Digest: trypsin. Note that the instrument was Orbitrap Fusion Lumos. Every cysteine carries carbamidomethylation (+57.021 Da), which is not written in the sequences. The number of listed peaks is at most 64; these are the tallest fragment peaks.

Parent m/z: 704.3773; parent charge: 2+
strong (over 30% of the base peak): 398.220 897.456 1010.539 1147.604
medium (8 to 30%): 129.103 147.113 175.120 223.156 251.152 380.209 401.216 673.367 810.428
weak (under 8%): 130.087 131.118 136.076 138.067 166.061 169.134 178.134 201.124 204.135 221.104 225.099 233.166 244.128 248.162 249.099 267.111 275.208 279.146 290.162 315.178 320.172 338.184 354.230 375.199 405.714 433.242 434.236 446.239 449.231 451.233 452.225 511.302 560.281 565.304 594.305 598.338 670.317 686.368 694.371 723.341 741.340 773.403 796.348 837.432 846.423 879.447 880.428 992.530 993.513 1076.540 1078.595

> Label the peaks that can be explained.
175.120: y1; 375.199: y3; 446.239: y4; 560.281: y5; 673.367: y6; 810.428: y7; 405.714: y7 2+; 897.456: y8; 449.231: y8 2+; 1010.539: y9; 1147.604: y10; 398.220: b3; 511.302: b4; 598.338: b5; 879.447: y8-H2O; 880.428: y8-NH3; 992.530: y9-H2O; 993.513: y9-NH3; 565.304: y10-H2O 2+; 380.209: b3-H2O; 233.166: a2; 201.124: internal IS; 223.156: internal IH-CO; 225.099: internal SH; 251.152: internal IH; 320.172: internal HIS-H2O; 338.184: internal HIS; 452.225: internal SHLN

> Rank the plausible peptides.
{"FIHISHLNAAER": "99%"}

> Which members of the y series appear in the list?
y1, y3, y4, y5, y6, y7, y8, y9 and y10.

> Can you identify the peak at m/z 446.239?
The ion y4 gives the peak at m/z 446.239; it corresponds to the last 4 residues (AAER), charge 1+.

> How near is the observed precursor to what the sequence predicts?
The expected m/z is 704.3782, making the error -1.3 ppm.

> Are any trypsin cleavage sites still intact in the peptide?
No missed sites.